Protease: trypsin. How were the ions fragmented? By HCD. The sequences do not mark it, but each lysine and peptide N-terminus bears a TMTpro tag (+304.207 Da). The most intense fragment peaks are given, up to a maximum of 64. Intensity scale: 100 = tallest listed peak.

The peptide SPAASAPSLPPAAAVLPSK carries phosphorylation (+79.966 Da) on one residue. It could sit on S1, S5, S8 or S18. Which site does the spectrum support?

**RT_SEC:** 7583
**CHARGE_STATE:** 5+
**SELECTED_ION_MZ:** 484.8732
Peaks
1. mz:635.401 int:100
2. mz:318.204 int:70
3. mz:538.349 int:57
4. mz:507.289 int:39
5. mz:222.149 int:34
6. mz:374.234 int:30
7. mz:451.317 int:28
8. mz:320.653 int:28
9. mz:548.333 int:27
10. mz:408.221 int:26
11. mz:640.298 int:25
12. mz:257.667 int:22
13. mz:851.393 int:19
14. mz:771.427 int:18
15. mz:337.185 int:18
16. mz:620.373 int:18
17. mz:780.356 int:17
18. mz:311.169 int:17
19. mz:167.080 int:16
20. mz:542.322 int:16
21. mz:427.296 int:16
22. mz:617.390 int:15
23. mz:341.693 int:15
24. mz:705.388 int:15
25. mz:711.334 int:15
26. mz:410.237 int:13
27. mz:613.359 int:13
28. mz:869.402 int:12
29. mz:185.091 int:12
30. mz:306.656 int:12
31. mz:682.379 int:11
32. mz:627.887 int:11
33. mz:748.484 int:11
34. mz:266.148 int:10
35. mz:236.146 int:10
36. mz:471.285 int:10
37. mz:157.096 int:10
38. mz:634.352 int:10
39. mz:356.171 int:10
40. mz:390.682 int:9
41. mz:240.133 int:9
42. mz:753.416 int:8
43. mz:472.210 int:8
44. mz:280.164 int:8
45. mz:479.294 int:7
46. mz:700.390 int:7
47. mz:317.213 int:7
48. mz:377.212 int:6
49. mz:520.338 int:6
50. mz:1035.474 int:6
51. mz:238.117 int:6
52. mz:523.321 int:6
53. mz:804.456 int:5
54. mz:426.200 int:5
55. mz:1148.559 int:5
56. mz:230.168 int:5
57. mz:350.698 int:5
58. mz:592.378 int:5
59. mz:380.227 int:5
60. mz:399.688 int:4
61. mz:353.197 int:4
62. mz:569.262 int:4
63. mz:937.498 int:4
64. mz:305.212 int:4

What is seen for b1 at 472.210, b3 at 640.298 and b4 at 711.334 fits S1 and does not fit S5. The site that agrees with b3 at 640.298, b4 at 711.334 and b6 at 869.402 is S1 and not S8. Placement on S1 fits y3^2+ at 318.204, y2 at 538.349 and y3 at 635.401; placement on S18 does not. The modification is placed on S1, which gives S[+79.9663]PAASAPSLPPAAAVLPSK.

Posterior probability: 99%
Matched peaks: 451.317 y1, 538.349 y2, 635.401 y3, 318.204 y3^2+, 748.484 y4, 627.887 y10^2+, 472.210 b1, 569.262 b2, 640.298 b3, 711.334 b4, 869.402 b6, 520.338 y2-H2O, 617.390 y3-H2O, 471.285 b2-H3PO4, 542.322 b3-H3PO4, 613.359 b4-H3PO4, 700.390 b5-H3PO4, 780.356 b5-H2O, 771.427 b6-H3PO4, 851.393 b6-H2O, 1035.474 b8-H2O, 1148.559 b9-H2O, 157.096 internal PS-CO, 167.080 internal PS-H2O, 185.091 internal PS, 240.133 internal PAA, 266.148 internal PPA, 311.169 internal PAAA, 337.185 internal PPAA, 408.221 internal PPAAA, 410.237 internal PAAAV, 507.289 internal PPAAAV, 523.321 internal PAAAVL, 305.212 tag ion